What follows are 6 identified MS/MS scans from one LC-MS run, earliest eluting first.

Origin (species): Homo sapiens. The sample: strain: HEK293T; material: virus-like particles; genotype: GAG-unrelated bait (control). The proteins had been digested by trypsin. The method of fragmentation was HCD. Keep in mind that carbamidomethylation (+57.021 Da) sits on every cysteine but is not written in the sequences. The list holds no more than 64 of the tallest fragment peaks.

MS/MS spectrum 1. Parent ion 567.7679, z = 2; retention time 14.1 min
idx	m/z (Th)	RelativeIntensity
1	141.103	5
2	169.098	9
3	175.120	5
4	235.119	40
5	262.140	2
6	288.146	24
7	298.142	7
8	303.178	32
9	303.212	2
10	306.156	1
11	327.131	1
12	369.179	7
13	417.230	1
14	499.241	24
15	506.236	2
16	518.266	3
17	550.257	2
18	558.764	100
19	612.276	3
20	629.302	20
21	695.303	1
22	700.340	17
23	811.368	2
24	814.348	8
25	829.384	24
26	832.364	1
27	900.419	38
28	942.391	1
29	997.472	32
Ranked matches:
* HPAEAPNN[Deamidated]GAR (95%)
Matched intensity: 97%; Protein's organism: Homo sapiens
Fragment matches: PA-CO internal at 141.103 | PA internal at 169.098 | y1 at 175.120 | b2 at 235.119 | b3-H2O at 288.146 | PAE internal at 298.142 | y3 at 303.178 | b3 at 306.156 | PNN[Deamidated] internal at 327.131 | PAEA internal at 369.179 | y10²⁺ at 499.241 | b5 at 506.236 | p-H2O²⁺ at 558.764 | y6-NH3 at 612.276 | y6 at 629.302 | y7 at 700.340 | y8-H2O at 811.368 | b8-H2O at 814.348 | y8 at 829.384 | b8 at 832.364 | y9 at 900.419 | y10 at 997.472

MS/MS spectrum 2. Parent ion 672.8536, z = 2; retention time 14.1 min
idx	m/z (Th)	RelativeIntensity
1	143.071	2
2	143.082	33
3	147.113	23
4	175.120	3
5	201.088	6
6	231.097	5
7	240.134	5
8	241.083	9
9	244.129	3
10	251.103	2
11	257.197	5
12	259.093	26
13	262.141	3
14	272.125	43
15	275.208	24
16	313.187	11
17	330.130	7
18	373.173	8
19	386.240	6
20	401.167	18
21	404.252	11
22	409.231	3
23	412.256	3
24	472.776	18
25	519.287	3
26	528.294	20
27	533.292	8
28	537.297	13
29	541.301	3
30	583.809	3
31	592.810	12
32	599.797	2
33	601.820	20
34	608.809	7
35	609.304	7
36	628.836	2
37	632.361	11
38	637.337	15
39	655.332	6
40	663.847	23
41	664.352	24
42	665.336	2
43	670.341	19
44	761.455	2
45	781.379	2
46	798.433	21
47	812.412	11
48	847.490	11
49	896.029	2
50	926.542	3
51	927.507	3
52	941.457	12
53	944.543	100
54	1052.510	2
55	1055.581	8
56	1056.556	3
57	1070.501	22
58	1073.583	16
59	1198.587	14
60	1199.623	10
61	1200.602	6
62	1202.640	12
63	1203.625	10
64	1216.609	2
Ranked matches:
* AAEEPSKVEEKK (99%)
Matched intensity: 86%; Protein's organism: Homo sapiens
Fragment matches: b2 at 143.082 | y1 at 147.113 | AE internal at 201.088 | EE-CO internal at 231.097 | EE-H2O internal at 241.083 | a3 at 244.129 | y2-H2O at 257.197 | EE internal at 259.093 | b3 at 272.125 | y2 at 275.208 | PSK internal at 313.187 | AEE internal at 330.130 | a4 at 373.173 | y3-H2O at 386.240 | b4 at 401.167 | y3 at 404.252 | PSKV internal at 412.256 | y8²⁺ at 472.776 | y9-H2O²⁺ at 528.294 | y4 at 533.292 | y9²⁺ at 537.297 | PSKVE internal at 541.301 | y10-H2O²⁺ at 592.810 | b11²⁺ at 599.797 | y10²⁺ at 601.820 | y5 at 632.361 | y11²⁺ at 637.337 | p-H2O²⁺ at 663.847 | p-H2O²⁺ M+1 at 664.352 | PSKVEE internal at 670.341 | b8 at 812.412 | y7 at 847.490 | y8-H2O at 926.542 | y8-NH3 at 927.507 | b9 at 941.457 | y8 at 944.543 | y9-H2O at 1055.581 | y9-NH3 at 1056.556 | b10 at 1070.501 | y9 at 1073.583 | b11 at 1198.587 | y10 at 1202.640

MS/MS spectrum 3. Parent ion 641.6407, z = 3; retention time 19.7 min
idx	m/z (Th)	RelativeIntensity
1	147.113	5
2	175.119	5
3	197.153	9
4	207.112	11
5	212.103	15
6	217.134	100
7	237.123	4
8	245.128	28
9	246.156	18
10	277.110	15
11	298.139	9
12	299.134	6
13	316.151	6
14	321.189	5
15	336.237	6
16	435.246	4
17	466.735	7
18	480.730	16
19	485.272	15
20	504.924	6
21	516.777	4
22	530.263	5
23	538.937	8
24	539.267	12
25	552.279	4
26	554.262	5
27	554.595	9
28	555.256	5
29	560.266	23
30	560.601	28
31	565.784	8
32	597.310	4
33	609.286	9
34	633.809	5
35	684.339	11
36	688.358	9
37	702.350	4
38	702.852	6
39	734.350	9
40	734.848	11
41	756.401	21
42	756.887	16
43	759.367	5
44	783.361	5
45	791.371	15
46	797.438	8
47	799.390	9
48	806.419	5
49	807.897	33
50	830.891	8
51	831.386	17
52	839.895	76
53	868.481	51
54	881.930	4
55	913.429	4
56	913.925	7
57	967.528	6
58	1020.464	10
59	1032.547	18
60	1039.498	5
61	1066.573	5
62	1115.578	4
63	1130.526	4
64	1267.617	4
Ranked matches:
* PFPNSNSM[Oxidation]YIDRPPSGK (99%)
Matched intensity: 60%; Protein's organism: Homo sapiens
Fragment matches: y1 at 147.113 | PN internal at 212.103 | a2 at 217.134 | b2 at 245.128 | PNS internal at 299.134 | y6²⁺ at 321.189 | y8²⁺ at 435.246 | y5 at 485.272 | y9²⁺ at 516.777 | y15³⁺ at 560.266 | y15³⁺ M+1 at 560.601 | y16³⁺ at 609.286 | y11²⁺ at 633.809 | y13-CH4SO²⁺ at 702.350 | y13-CH4SO²⁺ M+1 at 702.852 | y13²⁺ at 734.350 | y13²⁺ M+1 at 734.848 | y7 at 756.401 | y14-CH4SO²⁺ at 759.367 | y14²⁺ at 791.371 | y15-CH4SO²⁺ at 807.897 | y15-H2O²⁺ at 830.891 | y15-NH3²⁺ at 831.386 | y15²⁺ at 839.895 | y16²⁺ at 913.429 | y16²⁺ M+1 at 913.925 | y9 at 1032.547 | y10-CH4SO at 1115.578

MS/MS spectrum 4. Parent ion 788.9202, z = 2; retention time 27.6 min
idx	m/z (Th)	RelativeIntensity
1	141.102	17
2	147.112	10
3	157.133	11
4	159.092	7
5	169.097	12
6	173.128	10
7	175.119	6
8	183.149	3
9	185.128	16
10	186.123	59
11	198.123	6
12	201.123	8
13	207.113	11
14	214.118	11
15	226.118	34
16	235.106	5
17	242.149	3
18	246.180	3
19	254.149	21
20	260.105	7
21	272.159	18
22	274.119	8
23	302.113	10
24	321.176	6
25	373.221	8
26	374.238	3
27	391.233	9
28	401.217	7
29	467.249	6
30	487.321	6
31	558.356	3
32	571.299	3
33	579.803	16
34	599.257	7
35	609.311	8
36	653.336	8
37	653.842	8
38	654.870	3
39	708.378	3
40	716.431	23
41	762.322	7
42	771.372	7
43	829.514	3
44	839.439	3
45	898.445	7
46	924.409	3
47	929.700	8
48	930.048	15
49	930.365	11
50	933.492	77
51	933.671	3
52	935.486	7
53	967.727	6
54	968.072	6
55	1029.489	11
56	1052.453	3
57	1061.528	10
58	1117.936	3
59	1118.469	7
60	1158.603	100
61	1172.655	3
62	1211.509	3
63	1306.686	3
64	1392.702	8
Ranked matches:
* IASFPQPQVTWFR (99%)
Matched intensity: 53%; Protein's organism: Homo sapiens
Fragment matches: a2 at 157.133 | immonium W at 159.092 | VT-CO internal at 173.128 | y1 at 175.119 | b2 at 185.128 | PQ-CO internal at 198.123 | VT internal at 201.123 | SF-CO internal at 207.113 | PQ internal at 226.118 | SF internal at 235.106 | b3-H2O at 254.149 | b3 at 272.159 | b4-H2O at 401.217 | y7²⁺ at 467.249 | y9²⁺ at 579.803 | y4 at 609.311 | y10²⁺ at 653.336 | y10²⁺ M+1 at 653.842 | y5 at 708.378 | y7 at 933.492 | y9 at 1158.603 | y11 at 1392.702

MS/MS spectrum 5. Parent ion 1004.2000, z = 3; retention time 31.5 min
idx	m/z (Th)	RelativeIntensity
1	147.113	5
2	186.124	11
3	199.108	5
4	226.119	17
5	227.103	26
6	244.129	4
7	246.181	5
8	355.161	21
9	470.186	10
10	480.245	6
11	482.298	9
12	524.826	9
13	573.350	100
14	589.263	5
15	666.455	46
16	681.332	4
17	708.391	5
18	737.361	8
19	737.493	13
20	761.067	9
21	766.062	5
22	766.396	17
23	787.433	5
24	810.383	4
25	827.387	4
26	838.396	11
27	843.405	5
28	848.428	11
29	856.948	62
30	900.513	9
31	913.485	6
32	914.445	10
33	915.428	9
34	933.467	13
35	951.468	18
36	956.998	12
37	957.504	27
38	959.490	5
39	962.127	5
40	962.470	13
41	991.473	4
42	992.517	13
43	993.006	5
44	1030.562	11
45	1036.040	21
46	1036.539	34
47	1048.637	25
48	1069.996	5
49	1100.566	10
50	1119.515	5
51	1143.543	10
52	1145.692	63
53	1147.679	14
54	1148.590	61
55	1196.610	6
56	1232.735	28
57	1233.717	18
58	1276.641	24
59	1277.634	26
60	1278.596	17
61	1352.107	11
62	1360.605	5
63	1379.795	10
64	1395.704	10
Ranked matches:
* DGAPEPGLTLPDLPEQFSPPDVAPPLLVK selected as M+1 (90%)
Matched intensity: 44%; Protein's organism: Homo sapiens
Fragment matches: y1 at 147.113 | GAP internal at 226.119 | y2 at 246.181 | PEQ internal at 355.161 | b5 at 470.186 | PPDVA internal at 480.245 | PGLTL internal at 482.298 | y10²⁺ at 524.826 | y11²⁺ at 573.350 | PEQFS internal at 589.263 | y6 at 666.455 | y7 at 737.493 | b9 at 838.396 | b10-H2O at 933.467 | y10 at 1048.637 | y11 at 1145.692 | y12 at 1232.735 | b13 at 1276.641 | b13 M+1 at 1277.634 | y13 at 1379.795

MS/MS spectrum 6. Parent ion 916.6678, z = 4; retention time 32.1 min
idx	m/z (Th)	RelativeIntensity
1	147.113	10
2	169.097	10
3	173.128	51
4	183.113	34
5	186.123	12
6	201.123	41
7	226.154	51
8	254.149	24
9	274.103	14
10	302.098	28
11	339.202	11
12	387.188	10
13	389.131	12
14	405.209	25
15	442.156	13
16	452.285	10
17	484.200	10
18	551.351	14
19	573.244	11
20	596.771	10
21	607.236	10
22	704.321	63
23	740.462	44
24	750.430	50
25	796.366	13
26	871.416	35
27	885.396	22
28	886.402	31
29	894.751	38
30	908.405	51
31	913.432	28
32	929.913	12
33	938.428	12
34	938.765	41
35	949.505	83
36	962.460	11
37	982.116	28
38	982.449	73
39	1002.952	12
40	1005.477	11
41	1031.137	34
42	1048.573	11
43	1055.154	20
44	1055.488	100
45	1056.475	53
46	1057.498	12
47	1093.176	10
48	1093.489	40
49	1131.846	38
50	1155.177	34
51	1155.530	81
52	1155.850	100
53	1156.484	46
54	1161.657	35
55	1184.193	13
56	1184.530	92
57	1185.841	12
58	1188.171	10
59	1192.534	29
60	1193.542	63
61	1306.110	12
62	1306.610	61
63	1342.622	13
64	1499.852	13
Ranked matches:
* LSADDAFMMAPKPGLDFSPFDFAHFGFPSDNSGK (90%)
Matched intensity: 51%; Protein's organism: Homo sapiens
Fragment matches: y1 at 147.113 | AP internal at 169.097 | a2 at 173.128 | b2-H2O at 183.113 | y2-H2O at 186.123 | b2 at 201.123 | PK internal at 226.154 | b3-H2O at 254.149 | SAD internal at 274.103 | ADD internal at 302.098 | b4 at 387.188 | SADD internal at 389.131 | y4 at 405.209 | b5-H2O at 484.200 | b6 at 573.244 | y11²⁺ at 596.771 | y7 at 704.321 | y16²⁺ at 885.396 | y25³⁺ at 894.751 | y9 at 908.405 | b26³⁺ at 938.428 | y27³⁺ at 982.116 | y27³⁺ M+1 at 982.449 | y28³⁺ at 1031.137 | y10 at 1055.488 | y30³⁺ at 1093.176 | y32³⁺ at 1155.177 | y33³⁺ at 1184.193 | y22-H2O²⁺ at 1184.530 | y11 at 1192.534 | y22²⁺ at 1193.542 | y24²⁺ at 1306.110